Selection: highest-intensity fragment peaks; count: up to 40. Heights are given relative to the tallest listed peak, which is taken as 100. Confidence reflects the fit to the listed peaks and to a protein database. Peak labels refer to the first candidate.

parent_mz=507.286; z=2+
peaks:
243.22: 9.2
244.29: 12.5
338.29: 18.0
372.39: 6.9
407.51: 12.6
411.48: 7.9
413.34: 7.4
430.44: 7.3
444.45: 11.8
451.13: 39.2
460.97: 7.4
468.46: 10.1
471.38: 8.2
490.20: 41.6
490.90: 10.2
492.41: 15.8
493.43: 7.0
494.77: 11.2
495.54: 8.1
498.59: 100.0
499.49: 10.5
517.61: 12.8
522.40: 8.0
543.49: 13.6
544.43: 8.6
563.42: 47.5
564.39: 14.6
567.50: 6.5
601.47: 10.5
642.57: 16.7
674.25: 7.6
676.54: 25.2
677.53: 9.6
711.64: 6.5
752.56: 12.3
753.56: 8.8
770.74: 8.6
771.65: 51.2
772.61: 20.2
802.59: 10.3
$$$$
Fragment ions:
y2+ +PK 244.29
y4+ +SI 444.45
y5+ +V 543.49
y6+ +V 642.57
y7+ +E 771.65
b2+ +NQ 243.22
b3+ +E 372.39
b4+ +V 471.38
b7-H2O+ 752.56
p-H2O++ 498.59
y7+ isotope 772.61
Top hit: NQEVVSIPK
Confidence: firm, 98%
Mods: none | Chemical formula: C44H76N12O15 | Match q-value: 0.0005 | Measured neutral mass: 1012.557 Da

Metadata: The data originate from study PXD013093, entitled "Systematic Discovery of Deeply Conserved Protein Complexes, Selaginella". Organism of origin: Selaginella moellendorffii. Sample conditions: run type: fraction series; material: green tissue; extract: native protein extract, size exclusion chromatography; fraction: SEC fraction 23. Enzyme: trypsin. Source instrument: Orbitrap Fusion Lumos. MS2 resolution: low (0.5 m/z tolerance).